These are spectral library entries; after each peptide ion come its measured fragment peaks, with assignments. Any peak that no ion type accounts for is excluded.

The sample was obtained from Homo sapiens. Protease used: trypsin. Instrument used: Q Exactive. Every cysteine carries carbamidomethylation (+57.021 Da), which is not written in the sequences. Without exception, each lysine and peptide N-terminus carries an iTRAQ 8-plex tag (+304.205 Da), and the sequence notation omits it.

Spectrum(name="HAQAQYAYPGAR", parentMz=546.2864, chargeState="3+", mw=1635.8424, productMz=[101.071, 110.072, 136.076, 155.081, 158.093, 175.119, 200.103, 221.637, 226.119, 257.156, 286.150, 305.210, 321.185, 356.704, 383.204, 400.231, 414.273, 420.734, 442.268, 513.306, 563.293, 634.330, 641.367, 712.400, 797.392, 908.426, 925.450, 996.489], int=[26, 100, 40, 11, 10, 41, 17, 64, 13, 19, 7, 23, 50, 22, 32, 39, 21, 15, 42, 24, 16, 26, 11, 7, 28, 6, 8, 12], ion=["imm Q", "imm H", "imm Y", "internal PG", "y1-NH3+", "y1+", "internal AQ", "b1++", "internal PGA", "b2++", "y3-NH3+", "whole tag", "b3++", "b4++", "y4-NH3+", "y4+", "a1+", "b5++", "b1+", "b2+", "y5+", "y6+", "b3+", "b4+", "y7+", "y8-NH3+", "y8+", "y9+"])
Confidence: almost certain, 99%